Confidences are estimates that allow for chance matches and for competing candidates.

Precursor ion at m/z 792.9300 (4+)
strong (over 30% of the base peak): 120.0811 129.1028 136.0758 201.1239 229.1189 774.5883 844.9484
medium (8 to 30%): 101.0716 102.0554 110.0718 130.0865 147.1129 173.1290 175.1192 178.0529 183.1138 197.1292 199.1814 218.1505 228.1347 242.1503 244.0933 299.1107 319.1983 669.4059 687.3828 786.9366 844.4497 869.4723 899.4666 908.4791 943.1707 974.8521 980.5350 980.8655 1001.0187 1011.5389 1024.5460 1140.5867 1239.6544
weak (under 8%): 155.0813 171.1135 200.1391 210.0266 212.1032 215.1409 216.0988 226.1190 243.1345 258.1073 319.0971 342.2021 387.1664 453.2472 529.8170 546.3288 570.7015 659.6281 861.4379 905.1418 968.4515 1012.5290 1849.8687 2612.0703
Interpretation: VELLERELQELQDSLNAEREKVQVTAK as its M+1 isotope (0.90)
Mods: none
Chemical formula: C135H231N39O48
Theoretical neutral mass: 3166.6834 Da
Explained intensity: 51%
Bonds covered: 13 of 26
Taxon: Homo sapiens
Neutral mass: 3167.691 Da (M+1 peak)
Interpreted peaks:
mz,ion
101.0716,Q immonium
102.0554,E immonium
129.1028,y1-H2O
130.0865,y1-NH3
147.1129,y1
200.1391,y2-H2O
201.1239,a2
218.1505,y2
229.1189,b2
319.1983,y3
342.2021,b3
529.8170,y9++
546.3288,y5
786.9366,y14++
844.4497,y15++
844.9484,y15++ 13C
869.4723,b7
899.4666,y16-H2O++
905.1418,y23+++
908.4791,y16++
980.5350,y25+++
980.8655,y25+++ 13C
1239.6544,b10

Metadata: The sample is from Homo sapiens. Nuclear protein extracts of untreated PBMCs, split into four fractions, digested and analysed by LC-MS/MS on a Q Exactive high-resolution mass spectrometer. Cleavage enzyme: trypsin. How were the ions fragmented? By HCD.